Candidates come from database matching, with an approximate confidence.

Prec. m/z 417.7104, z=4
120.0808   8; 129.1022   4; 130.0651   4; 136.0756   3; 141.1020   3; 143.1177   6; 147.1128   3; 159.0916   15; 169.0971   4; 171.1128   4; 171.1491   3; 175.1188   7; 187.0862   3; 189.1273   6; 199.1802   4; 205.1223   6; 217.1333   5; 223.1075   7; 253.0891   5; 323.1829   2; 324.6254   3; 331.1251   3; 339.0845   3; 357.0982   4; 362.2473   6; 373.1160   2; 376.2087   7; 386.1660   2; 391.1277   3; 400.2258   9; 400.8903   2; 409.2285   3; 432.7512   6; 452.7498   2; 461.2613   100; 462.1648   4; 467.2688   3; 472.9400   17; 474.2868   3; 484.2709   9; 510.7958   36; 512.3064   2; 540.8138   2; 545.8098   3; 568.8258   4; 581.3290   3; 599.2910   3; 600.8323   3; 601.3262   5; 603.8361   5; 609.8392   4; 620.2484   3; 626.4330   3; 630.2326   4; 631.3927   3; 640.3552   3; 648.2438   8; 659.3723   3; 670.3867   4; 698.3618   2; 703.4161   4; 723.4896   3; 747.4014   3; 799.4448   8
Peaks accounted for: y1 +R = 175.1188 | y3 +PH = 409.2285 | y5(2+) +WR = 376.2087 | y6(2+) +L = 432.7512 | y7(2+) +G = 461.2613 | y8(2+) +V = 510.7958 | y9(2+) +W = 603.8361 | b4 = 391.1277 | b5 +A = 462.1648 | b6 +W = 648.2438 | y7-NH3(2+) = 452.7498 | b4-H2O = 373.1160 | b6-H2O = 630.2326 | a6 = 620.2484 | internal GL-CO = 143.1177 | internal GL = 171.1128 | internal GSDA = 331.1251 | immonium W = 159.0916
Peptide call: MGSDAWVGLWRPHR
Match probability: 99%
Mods: none | Molecular formula: C75H110N24O18S | Calculated monoisotopic mass: 1666.8151 Da | Share of listed intensity explained: 53% | Order not shown by the fragments: M1-D4, W10-R11, P12-H13

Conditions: Conditions of this sample: run type: standard. Peptides were fragmented with HCD. The sample consists of synthetic peptides.